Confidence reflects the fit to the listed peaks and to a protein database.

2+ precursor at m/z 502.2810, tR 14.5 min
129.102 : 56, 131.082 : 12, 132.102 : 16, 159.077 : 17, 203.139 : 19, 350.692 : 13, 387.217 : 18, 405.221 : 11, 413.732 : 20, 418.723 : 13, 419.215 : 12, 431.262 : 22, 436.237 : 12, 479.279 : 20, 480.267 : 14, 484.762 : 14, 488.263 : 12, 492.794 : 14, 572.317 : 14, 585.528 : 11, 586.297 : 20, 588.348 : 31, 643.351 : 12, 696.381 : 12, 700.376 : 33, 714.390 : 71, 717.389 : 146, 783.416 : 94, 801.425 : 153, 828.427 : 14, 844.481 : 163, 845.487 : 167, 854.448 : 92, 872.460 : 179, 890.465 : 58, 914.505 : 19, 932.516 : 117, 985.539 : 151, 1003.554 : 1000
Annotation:
132.102	y1
203.139	y2
588.348	y5
717.389	y6
845.487	y7
932.516	y8
159.077	b2
572.317	b5
700.376	b6
350.692	b6 2+
801.425	b7
872.460	b8
914.505	y8-H2O
783.416	b7-H2O
854.448	b8-H2O
131.082	a2
1003.554	parent
Top candidate: ASKERQTAL
Probability correct: 0.99
Mods: none
Error: +1.6 ppm
Source protein: Protein bicaudal D homolog 2 (BICD2, Q8TD16)
Residues whose order the peaks leave open: none

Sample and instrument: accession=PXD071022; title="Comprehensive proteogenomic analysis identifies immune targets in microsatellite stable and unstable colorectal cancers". The sample was obtained from Homo sapiens. Experimental condition: material: primary tumor tissue (colon); clinical group: colorectal signet ring cell carcinoma; extract: HLA class I peptides (W6/32 immunoprecipitation). Sample preparation did not include digestion with a protease. For these measurements the instrument was Orbitrap Ascend.